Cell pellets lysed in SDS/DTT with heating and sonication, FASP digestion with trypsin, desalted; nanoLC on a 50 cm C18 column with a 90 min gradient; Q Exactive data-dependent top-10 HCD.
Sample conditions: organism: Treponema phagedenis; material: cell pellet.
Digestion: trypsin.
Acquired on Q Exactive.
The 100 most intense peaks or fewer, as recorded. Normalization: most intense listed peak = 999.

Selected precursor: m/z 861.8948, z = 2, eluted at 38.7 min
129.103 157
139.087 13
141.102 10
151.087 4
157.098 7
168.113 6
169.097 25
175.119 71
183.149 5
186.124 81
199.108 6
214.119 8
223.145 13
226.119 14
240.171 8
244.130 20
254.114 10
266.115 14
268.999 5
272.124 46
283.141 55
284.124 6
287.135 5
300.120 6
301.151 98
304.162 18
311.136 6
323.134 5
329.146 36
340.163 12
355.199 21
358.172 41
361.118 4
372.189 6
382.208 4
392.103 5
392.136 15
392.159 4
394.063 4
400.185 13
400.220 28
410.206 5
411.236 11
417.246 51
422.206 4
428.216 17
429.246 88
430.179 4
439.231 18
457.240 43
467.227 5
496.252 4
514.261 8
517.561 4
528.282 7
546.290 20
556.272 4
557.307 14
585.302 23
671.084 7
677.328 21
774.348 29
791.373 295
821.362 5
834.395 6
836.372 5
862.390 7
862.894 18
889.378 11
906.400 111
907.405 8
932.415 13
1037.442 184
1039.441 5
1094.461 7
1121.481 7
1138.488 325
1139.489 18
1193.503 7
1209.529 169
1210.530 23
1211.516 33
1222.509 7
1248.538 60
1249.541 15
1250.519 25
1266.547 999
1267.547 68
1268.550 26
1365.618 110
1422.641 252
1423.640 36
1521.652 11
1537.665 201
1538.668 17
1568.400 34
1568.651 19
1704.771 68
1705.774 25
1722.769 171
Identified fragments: GV-CO internal at 129.10 | GV internal at 157.10 | b2-H2O at 168.11 | b2-NH3 at 169.10 | y1 at 175.12 | b2 at 186.12 | GVG internal at 214.12 | KD internal at 244.13 | DGV internal at 272.12 | b3-H2O at 283.14 | b3-NH3 at 284.12 | y2-NH3 at 287.14 | b3 at 301.15 | y2 at 304.16 | DGVG internal at 329.15 | b4-H2O at 340.16 | b4 at 358.17 | MDN internal at 361.12 | y3-NH3 at 400.22 | y3 at 417.25 | a5 at 429.25 | b5-H2O at 439.23 | b5 at 457.24 | b6-H2O at 496.25 | b6 at 514.26 | y4-H2O at 528.28 | y4 at 546.29 | a7 at 557.31 | b7 at 585.30 | y5 at 677.33 | y6-NH3 at 774.35 | y6 at 791.37 | y7-NH3 at 889.38 | y7 at 906.40 | y7 isotope at 907.41 | b10 at 932.42 | y8 at 1037.44 | y9 at 1138.49 | y9 isotope at 1139.49 | y10 at 1209.53 | y10 isotope at 1210.53 | y11-H2O at 1248.54 | y11-H2O isotope at 1249.54 | y11 at 1266.55 | y11 isotope at 1267.55 | y11 2nd isotope at 1268.55 | y12 at 1365.62 | y13 at 1422.64 | y13 isotope at 1423.64 | y14 at 1537.67 | y14 isotope at 1538.67
Top hit: GKDGVGATMDNMELER
ID confidence: almost certain
PTMs: none
Mass error: +2.2 ppm
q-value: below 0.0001